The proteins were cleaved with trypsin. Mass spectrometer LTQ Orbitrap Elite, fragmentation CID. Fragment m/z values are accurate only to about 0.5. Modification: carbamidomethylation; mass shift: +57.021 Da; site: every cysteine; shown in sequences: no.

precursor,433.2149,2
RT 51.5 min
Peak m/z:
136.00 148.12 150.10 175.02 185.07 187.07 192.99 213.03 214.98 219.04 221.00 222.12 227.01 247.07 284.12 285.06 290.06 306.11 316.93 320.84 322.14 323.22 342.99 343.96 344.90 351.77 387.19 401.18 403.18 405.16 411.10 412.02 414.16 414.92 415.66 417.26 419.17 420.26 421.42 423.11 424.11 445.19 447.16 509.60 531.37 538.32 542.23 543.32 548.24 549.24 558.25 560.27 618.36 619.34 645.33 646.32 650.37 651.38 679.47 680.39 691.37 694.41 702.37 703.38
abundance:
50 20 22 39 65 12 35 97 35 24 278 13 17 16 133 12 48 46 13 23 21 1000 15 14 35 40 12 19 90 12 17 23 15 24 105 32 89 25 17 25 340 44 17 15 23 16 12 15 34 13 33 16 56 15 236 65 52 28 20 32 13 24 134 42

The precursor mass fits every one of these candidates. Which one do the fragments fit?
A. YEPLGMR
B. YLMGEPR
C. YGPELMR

C, YGPELMR.

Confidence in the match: 99%
Annotation: y1 (175.02), y2 (306.11), y3 (419.17), y4 (548.24), y5 (645.33), y5++ (323.22), y6 (702.37), y6++ (351.77), b2 (221.00), a2 (192.99), a3 (290.06), prec-H2O++ (424.11), y3 isotope (420.26), y4 isotope (549.24), y5 isotope (646.32), y6 isotope (703.38)